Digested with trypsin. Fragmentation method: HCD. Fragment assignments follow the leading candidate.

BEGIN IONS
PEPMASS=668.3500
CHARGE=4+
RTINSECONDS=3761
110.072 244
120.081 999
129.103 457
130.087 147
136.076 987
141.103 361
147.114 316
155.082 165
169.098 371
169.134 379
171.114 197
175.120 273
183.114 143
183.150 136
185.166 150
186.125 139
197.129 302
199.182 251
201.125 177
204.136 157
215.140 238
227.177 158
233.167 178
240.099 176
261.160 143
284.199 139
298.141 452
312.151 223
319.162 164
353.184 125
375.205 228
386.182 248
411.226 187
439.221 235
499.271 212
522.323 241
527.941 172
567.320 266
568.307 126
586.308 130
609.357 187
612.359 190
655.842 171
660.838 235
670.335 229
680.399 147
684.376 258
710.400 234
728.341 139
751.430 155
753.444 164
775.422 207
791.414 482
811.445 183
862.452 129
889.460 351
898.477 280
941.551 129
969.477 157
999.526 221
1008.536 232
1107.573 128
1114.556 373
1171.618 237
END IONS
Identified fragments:
y1 +K	147.114
y3 +YE	439.221
y4 +K	567.320
y5 +I	680.399
y6 +A	751.430
y8 +EQ	1008.536
y9 +Y	1171.618
y9++	586.308
y13++	791.414
y13+++	527.941
b3 +FTH	386.182
b4 +I	499.271
b5 +L	612.359
b6 +Y	775.422
b7 +N	889.460
y1-H2O	129.103
y1-NH3	130.087
y7-NH3	862.452
b19-H2O++	1107.573
int(PAE)	298.141
int(PAEL)	411.226
Imm-H	110.072
Imm-F	120.081
Imm-Y	136.076
Interpretation: FTHILYNLSPAELYEQAIKYEK
Posterior probability: 0.99
Modified residues: none
Precursor error: -1.2 ppm
Bond coverage: 13 of 21
Observed mass: 2669.371 Da